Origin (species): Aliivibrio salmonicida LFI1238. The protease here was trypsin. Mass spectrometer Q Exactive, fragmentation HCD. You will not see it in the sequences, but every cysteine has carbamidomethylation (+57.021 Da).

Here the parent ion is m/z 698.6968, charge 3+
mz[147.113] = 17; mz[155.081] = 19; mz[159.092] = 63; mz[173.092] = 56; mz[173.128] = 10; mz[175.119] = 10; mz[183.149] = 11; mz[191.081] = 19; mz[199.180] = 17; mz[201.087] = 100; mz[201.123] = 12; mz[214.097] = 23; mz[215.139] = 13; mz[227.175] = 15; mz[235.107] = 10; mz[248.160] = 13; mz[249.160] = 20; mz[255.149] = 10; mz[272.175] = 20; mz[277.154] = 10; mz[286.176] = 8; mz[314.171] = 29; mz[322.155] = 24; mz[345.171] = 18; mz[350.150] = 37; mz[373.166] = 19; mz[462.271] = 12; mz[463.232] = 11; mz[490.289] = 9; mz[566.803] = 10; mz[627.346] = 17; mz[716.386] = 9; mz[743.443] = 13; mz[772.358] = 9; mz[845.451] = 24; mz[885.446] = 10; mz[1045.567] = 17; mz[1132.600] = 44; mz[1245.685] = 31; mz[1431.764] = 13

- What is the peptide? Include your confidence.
  AEIYWWLSSLFAHELTK
Est. probability: 99%

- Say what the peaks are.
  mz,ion
147.113,y1
159.092,Imm-W
173.092,a2
173.128,int LS-CO
201.087,b2
201.123,int LS
215.139,int LT
248.160,y2
249.160,int IY-CO
277.154,int IY
286.176,a3
314.171,b3
322.155,int YW-CO
345.171,int WW-CO
350.150,int YW
373.166,int WW
463.232,int IYW
490.289,y4
566.803,y10²⁺
627.346,y5
716.386,y12²⁺
845.451,y7
1045.567,y9
1132.600,y10
1245.685,y11
1431.764,y12

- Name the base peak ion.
  Assignment for m/z 201.087: b2, i.e. the first 2 residues (AE), charge 1+.